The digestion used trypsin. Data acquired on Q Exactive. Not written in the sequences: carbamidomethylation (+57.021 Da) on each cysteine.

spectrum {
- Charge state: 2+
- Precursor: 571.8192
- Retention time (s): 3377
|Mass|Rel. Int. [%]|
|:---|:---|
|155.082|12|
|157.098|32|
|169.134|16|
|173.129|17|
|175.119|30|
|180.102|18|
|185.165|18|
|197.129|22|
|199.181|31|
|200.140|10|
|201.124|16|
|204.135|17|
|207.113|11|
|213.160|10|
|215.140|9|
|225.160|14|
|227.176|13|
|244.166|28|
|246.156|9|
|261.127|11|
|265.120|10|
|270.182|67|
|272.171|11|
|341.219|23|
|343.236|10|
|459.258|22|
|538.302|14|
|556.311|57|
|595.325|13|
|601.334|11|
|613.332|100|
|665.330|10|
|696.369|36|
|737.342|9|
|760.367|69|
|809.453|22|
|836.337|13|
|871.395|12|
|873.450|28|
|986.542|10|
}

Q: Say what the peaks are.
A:
  204.135 y2 +GK
  459.258 y5 +PGT
  556.311 y6 +P
  613.332 y7 +G
  760.367 y8 +M[+15.9949]
  873.450 y9 +L
  986.542 y10 +L
  157.098 b2 +GV
  270.182 b3 +L
  538.302 y6-H2O
  595.325 y7-H2O
  696.369 y8-CH4SO
  809.453 y9-CH4SO
  155.082 GP internal
  185.165 VL-CO internal
  199.181 LL-CO internal
  213.160 VL internal
  227.176 LL internal
  261.127 LM[+15.9949] internal

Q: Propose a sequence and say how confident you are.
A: GVLLM[+15.9949]GPPGTGK 99%

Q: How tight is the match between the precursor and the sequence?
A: With a calculated m/z of 571.8155, the error comes to +6.4 ppm.

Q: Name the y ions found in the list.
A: y2, y5, y6, y7, y8, y9 and y10.